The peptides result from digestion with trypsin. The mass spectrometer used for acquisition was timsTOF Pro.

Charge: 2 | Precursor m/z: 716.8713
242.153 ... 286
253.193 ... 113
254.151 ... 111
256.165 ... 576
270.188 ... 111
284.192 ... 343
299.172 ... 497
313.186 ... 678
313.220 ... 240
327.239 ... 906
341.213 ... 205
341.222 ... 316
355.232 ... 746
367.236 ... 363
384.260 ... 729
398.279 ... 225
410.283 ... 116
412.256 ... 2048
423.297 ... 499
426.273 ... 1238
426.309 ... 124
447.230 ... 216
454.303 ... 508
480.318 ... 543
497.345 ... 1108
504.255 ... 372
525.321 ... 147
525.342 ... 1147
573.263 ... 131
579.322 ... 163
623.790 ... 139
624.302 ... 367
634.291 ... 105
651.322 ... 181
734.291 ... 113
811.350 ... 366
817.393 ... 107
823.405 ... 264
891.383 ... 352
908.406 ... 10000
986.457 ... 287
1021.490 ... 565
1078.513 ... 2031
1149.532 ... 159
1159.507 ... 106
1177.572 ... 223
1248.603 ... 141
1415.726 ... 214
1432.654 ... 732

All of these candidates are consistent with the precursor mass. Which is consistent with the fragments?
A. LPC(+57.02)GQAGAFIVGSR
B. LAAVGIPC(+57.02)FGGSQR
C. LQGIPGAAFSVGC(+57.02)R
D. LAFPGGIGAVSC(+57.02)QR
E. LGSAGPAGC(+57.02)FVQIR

Option B, LAAVGIPC(+57.02)FGGSQR. For the b and y ions, the match counts are 0 for A, 13 for B, 4 for C, 1 for D and 0 for E.

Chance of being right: 99%
Labelled peaks:
447.230  y_4+
504.255  y_5+
651.322  y_6+
811.350  y_7+
908.406  y_8+
1021.490  y_9+
1078.513  y_10+
1177.572  y_11+
1248.603  y_12+
256.165  b_3+
355.232  b_4+
412.256  b_5+
525.342  b_6+
634.291  y_6-NH3+
891.383  y_8-NH3+
327.239  a_4+
384.260  a_5+
497.345  a_6+
299.172  int. AAVG
367.236  int. VGIP